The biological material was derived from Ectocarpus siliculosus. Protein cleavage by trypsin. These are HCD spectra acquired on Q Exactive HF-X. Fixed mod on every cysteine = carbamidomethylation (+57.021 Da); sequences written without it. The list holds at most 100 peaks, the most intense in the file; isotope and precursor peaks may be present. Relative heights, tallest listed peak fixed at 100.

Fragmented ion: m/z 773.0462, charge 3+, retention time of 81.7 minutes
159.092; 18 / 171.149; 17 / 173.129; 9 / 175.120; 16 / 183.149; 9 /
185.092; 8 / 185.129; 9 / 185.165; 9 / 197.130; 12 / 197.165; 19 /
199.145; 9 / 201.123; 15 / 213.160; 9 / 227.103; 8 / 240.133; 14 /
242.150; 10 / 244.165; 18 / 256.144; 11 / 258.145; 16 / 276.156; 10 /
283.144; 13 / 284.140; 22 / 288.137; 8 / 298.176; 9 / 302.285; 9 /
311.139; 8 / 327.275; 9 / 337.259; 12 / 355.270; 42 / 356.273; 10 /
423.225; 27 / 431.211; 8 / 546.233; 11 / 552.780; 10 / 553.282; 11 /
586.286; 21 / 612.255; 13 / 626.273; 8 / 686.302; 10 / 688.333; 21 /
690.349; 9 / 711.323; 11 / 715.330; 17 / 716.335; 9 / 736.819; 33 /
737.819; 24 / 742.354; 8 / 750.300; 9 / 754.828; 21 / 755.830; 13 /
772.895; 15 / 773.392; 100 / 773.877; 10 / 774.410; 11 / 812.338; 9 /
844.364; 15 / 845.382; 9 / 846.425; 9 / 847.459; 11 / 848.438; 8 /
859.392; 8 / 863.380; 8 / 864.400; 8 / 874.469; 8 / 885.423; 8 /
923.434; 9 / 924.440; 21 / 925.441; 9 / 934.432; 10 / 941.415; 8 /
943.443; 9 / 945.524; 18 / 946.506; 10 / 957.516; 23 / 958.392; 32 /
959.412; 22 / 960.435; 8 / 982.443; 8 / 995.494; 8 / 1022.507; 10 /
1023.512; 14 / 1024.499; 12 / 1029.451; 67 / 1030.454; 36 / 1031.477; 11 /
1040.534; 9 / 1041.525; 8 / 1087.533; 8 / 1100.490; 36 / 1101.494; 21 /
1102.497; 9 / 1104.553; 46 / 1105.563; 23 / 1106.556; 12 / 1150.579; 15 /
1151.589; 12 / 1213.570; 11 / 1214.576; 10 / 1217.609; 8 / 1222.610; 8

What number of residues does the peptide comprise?
Number of residues: 19.

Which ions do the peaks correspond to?
y2 +EK (276.156); y3 +F (423.225); y4 +Y (586.286); y5 +E (715.330); y6 +E (844.364); y8 +AN (1029.451); y9 +A (1100.490); y10 +L (1213.570); b3 +KLL (355.270); b8 (957.516); b9 +M(ox) (1104.553); b9²⁺ (552.780); y2-H2O (258.145); b3-H2O (337.259); b9-NH3 (1087.533); a3 (327.275); int(PWFD) (546.233); W immonium (159.092); b3+i (356.273); b9²⁺+i (553.282); y5+i (716.335); y8+i (1030.454); y9+i (1101.494); y9+2i (1102.497); b9+i (1105.563); y10+i (1214.576)

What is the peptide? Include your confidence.
* KLLPWFDGM(ox)LAANEEYFEK | 0.99

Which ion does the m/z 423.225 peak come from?
The ion observed at m/z 423.225 is y3. It represents the last 3 residues (FEK), charge 1+.

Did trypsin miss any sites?
1 missed, following K1.